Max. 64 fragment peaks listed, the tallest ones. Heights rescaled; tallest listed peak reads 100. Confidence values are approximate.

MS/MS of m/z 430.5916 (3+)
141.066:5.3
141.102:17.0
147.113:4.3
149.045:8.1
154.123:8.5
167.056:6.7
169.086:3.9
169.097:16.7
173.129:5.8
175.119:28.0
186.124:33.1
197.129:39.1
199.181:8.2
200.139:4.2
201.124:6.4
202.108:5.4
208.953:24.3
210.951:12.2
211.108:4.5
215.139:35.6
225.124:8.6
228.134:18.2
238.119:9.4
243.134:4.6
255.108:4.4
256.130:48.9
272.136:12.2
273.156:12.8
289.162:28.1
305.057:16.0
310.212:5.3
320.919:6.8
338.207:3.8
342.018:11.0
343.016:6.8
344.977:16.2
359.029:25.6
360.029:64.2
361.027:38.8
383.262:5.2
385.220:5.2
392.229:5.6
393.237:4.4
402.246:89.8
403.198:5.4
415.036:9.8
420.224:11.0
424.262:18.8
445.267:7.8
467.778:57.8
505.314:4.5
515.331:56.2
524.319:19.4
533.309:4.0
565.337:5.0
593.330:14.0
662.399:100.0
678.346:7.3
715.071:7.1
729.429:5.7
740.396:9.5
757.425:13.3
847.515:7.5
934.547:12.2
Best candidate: ELISK(+57.02)FLLNR
Probability: 90%
Alternative assignments: none found
Modifications: carbamidomethylation on K5; Chemical formula: C59H100N16O16; Monoisotopic mass: 1288.7503 Da; Explained intensity: 51%; Bond coverage: 8 of 9
Fragment ions: 662.399 -> y5 | 402.246 -> y3 | 467.778 -> y7++ | 515.331 -> y4 | 215.139 -> a2 | 289.162 -> y2 | 175.119 -> y1 | 524.319 -> y8++ | 424.262 -> y6++ | 228.134 -> internal LN | 757.425 -> b6-H2O | 273.156 -> internal SK(+57.02) | 272.136 -> y2-NH3 | 934.547 -> y7 | 420.224 -> internal SK(+57.02)F | 225.124 -> b2-H2O | 847.515 -> y6 | 201.124 -> internal IS | 173.129 -> internal IS-CO | 385.220 -> y3-NH3 | 243.134 -> b2 | 200.139 -> internal LN-CO | 533.309 -> internal ISK(+57.02)F | 338.207 -> b3-H2O

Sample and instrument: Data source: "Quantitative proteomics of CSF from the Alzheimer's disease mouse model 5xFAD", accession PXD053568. The specimen is from Mus musculus. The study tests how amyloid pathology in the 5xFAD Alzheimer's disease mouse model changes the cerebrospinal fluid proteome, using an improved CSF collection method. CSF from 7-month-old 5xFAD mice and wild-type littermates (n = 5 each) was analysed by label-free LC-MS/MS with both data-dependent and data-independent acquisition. Recorded for this sample: material: cerebrospinal fluid. Digested with trypsin. The instrument in this experiment was Q Exactive HF; ions were fragmented by HCD.